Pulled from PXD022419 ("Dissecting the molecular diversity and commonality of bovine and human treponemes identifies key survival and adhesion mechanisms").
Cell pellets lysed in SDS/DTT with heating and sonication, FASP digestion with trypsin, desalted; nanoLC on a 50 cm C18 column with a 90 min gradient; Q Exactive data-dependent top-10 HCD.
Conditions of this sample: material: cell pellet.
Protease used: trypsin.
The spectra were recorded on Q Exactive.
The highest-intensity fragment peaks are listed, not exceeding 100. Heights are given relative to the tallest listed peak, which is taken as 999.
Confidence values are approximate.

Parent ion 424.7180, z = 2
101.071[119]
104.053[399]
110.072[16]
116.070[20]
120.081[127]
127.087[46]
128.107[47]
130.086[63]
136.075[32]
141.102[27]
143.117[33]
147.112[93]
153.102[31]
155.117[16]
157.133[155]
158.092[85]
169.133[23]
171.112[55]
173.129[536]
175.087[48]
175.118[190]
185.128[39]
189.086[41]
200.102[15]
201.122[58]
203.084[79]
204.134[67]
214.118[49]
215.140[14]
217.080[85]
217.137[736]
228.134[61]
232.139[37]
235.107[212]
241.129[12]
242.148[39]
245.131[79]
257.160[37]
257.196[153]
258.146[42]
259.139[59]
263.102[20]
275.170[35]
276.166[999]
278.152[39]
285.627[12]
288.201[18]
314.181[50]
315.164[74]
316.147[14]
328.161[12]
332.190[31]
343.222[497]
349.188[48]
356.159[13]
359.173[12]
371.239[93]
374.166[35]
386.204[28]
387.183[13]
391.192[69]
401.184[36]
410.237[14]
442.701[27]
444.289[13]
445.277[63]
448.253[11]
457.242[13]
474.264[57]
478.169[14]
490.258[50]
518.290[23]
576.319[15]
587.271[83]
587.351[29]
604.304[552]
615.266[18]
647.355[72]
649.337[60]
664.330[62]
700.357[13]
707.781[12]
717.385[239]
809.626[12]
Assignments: 175.118 -> y(1), 276.166 -> y(2), 391.192 -> y(3), 490.258 -> y(4), 604.304 -> y(5), 717.385 -> y(6), 245.131 -> b(2), 359.173 -> b(3), 158.092 -> y(1)-NH3, 259.139 -> y(2)-NH3, 374.166 -> y(3)-NH3, 587.271 -> y(5)-NH3, 700.357 -> y(6)-NH3, 217.137 -> a(2), 189.086 -> internal DT-CO, 214.118 -> internal NV, 217.080 -> internal DT, 228.134 -> internal LN, 316.147 -> internal VDT, 104.053 -> Imm-M
Interpretation: MLNVDTR
Reliability: 0.99
Formula: C34H61N11O12S | Monoisotopic mass: 847.4222 Da | Explained intensity: 50% | Bonds covered: 6 of 6 | Neutral mass: 847.421 Da | Order not shown by the fragments: none